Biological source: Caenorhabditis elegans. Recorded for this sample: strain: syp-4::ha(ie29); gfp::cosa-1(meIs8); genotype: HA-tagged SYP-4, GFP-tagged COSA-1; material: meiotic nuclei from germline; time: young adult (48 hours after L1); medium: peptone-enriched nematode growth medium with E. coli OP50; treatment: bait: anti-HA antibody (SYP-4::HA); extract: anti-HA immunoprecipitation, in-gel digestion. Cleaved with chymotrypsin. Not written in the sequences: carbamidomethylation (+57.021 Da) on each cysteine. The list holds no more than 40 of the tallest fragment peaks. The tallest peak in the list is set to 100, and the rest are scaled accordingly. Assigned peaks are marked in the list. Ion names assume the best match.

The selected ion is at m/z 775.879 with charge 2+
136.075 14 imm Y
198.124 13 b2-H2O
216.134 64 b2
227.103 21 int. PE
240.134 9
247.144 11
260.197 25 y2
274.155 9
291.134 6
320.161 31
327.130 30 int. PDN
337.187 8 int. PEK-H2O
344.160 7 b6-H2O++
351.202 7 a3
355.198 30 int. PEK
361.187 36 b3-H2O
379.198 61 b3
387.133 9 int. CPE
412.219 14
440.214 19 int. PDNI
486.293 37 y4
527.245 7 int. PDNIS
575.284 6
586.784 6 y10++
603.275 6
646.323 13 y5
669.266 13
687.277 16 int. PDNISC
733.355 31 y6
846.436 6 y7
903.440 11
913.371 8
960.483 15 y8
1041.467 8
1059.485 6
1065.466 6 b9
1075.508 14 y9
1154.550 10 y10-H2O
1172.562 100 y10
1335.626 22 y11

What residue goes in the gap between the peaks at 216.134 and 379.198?
Subtraction gives 163.064, which matches the residue mass of tyrosine (Y) (163.063).

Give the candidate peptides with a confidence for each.
SKYPDNISCPEKL
How sure: 0.99

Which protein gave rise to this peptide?
CID domain-containing protein 1 (cids-1, P34281), residues 193 to 205.

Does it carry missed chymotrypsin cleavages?
No.